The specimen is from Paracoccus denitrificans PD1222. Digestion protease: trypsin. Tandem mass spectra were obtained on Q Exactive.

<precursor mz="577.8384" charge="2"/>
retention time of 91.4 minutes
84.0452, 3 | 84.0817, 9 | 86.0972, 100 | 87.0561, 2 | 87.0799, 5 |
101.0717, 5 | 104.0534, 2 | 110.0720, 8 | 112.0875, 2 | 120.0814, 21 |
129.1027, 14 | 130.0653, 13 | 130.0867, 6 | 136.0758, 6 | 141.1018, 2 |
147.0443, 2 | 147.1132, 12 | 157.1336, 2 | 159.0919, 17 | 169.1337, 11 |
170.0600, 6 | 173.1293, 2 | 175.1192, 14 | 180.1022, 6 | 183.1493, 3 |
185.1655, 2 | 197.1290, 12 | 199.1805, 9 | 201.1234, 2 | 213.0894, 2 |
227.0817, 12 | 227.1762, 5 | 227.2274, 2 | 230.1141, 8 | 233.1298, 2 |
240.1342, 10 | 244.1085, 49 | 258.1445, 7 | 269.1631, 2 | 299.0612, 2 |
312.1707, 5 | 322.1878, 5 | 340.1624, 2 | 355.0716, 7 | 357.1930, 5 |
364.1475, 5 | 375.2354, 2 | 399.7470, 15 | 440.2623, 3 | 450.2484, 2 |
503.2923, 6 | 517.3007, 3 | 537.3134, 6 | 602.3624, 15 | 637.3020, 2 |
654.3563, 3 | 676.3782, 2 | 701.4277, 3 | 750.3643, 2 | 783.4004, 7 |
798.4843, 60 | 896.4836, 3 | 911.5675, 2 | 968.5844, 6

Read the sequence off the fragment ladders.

Precursor m/z 577.8384 at 2+ works out to 1153.662 Da neutral mass.

y ladder from the C-terminus, baseline water + proton = 19.018:
y1 175.1192: +156.1014 = R
y3 375.2354: +200.1162 = maybe L/I + S, or T + V; order not shown
y4 503.2923: +128.0569 = Q
y5 602.3624: +99.0701 = V
y6 701.4277: +99.0653 = V
y7 798.4843: +97.0566 = P
y8 911.5675: +113.0832 = L/I
y9 968.5844: +57.0169 = G
MH+ minus the last y ion: 186.09 = W

In the b series, reading runs from the N-terminus and begins at a proton (1.007):
b2 244.1085: +243.1012 = maybe D + Q, or E + N, or G + W; order not shown
b3 357.1930: +113.0845 = L/I

Reading, N- to C-terminus: WGLPVVQ[200.1162 Da]R (unresolved stretches are given as masses). I and L are not distinguished.

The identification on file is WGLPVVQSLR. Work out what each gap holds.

200.1162: SL, 200.116 by calculation
The whole peptide comes to 1153.661 Da, against 1153.662 measured.

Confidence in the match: 99%
Labelled peaks:
y1+ +R	175.1192
y3+ +SL	375.2354
y4+ +Q	503.2923
y5+ +V	602.3624
y6+ +V	701.4277
y7+ +P	798.4843
y7++	399.7470
y8+ +L	911.5675
y9+ +G	968.5844
b2+ +WG	244.1085
b3+ +L	357.1930
internal PV-CO	169.1337
internal SL-CO	173.1293
internal PV	197.1290
internal SL	201.1234
Q-NH3 immonium	84.0452
L/I immonium	86.0972
Q immonium	101.0717
R-NH3 immonium	112.0875
W immonium	159.0919